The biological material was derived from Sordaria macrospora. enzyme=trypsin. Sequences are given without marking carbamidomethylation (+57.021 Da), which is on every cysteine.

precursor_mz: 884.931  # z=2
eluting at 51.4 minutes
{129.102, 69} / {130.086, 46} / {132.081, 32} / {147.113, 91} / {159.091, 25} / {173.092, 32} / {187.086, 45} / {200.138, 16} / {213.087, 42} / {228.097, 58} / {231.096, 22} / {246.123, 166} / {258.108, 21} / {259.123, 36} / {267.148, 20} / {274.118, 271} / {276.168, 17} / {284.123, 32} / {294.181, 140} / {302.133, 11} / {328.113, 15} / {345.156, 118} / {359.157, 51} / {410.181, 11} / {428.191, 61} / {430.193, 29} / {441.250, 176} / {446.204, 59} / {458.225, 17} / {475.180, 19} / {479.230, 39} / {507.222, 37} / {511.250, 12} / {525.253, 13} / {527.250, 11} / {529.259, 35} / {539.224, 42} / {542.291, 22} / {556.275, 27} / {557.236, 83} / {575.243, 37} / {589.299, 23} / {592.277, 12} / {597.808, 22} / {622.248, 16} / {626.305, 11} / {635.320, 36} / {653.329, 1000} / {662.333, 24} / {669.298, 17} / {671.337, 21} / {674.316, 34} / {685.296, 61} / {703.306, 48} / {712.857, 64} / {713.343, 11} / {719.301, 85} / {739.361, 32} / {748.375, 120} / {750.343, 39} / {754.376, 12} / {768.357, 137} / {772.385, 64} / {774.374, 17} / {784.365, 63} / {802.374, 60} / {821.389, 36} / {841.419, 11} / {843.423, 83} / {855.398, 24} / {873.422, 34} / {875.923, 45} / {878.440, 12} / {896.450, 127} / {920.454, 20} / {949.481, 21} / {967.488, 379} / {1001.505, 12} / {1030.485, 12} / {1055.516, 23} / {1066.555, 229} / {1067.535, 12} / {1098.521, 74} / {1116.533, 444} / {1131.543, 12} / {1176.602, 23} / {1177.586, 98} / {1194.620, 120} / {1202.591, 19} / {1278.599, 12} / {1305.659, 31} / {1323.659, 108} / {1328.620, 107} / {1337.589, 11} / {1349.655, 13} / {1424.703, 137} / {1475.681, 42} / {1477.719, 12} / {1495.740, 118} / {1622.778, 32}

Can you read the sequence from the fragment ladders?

The 2+ precursor at m/z 884.931 corresponds to a neutral mass of 1767.847 Da.

From a start of water plus a proton (19.018), the y ions read from the C-terminal end:
y1 147.113: +128.095 = K
y2 294.181: +147.068 = F
y3 441.250: +147.069 = F
y4 556.275: +115.025 = D
y5 653.329: +97.054 = P
y6 768.357: +115.028 = D
y7 896.450: +128.093 = K
y8 967.488: +71.038 = A
y9 1066.555: +99.067 = V
y10 1194.620: +128.065 = Q
y11 1323.659: +129.039 = E
y12 1424.703: +101.044 = T
y13 1495.740: +71.037 = A
From the last y ion up to MH+: 273.11 = maybe C(+57.02) + L/I, or S + W; order not shown

b ladder from the N-terminus, baseline proton = 1.007:
b2 274.118: +273.111 = maybe C(+57.02) + L/I, or S + W; order not shown
b3 345.156: +71.038 = A
b4 446.204: +101.048 = T
b5 575.243: +129.039 = E
b6 703.306: +128.063 = Q
b7 802.374: +99.068 = V
b9 1001.505: +199.131 = maybe A + K; order not shown
b10 1116.533: +115.028 = D
b12 1328.620: +212.087 = maybe D + P; order not shown
b13 1475.681: +147.061 = F
End of the b ladder to MH+ - H2O: 275.16 = maybe F + K; order not shown

From these steps alone: <273.111>ATEQVAKDPDFFK.

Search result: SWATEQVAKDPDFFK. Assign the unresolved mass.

SW weighs 273.111, for the gap of 273.111.
Its calculated mass is 1767.847 Da, and the precursor gives 1767.847.

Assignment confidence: 0.99
Peaks accounted for:
  129.102 y1-H2O
  130.086 y1-NH3
  147.113 y1
  159.091 imm(W)
  173.092 int(AT)
  200.138 int(AK)
  213.087 int(DP)
  231.096 int(TE)
  246.123 a2
  258.108 int(EQ)
  274.118 b2
  276.168 y2-H2O
  284.123 int(ATE-H2O)
  294.181 y2
  302.133 int(ATE)
  328.113 int(DPD)
  345.156 b3
  359.157 int(TEQ)
  428.191 b4-H2O
  430.193 int(ATEQ)
  441.250 y3
  446.204 b4
  458.225 int(TEQV)
  475.180 int(DPDF)
  507.222 int(PDFF)
  556.275 y4
  557.236 b5-H2O
  575.243 b5
  589.299 y10-NH3(2+)
  597.808 y10(2+)
  635.320 y5-H2O
  653.329 y5
  662.333 y11(2+)
  685.296 b6-H2O
  703.306 b6
  712.857 y12(2+)
  748.375 y13(2+)
  750.343 y6-H2O
  768.357 y6
  774.374 a7
  784.365 b7-H2O
  802.374 b7
  841.419 y14(2+)
  855.398 b8-H2O
  875.923 precursor-H2O(2+)
  878.440 y7-H2O
  896.450 y7
  949.481 y8-H2O
  967.488 y8
  1001.505 b9
  1066.555 y9
  1098.521 b10-H2O
  1116.533 b10
  1176.602 y10-H2O
  1177.586 y10-NH3
  1194.620 y10
  1323.659 y11
  1328.620 b12
  1424.703 y12
  1475.681 b13
  1477.719 y13-H2O
  1495.740 y13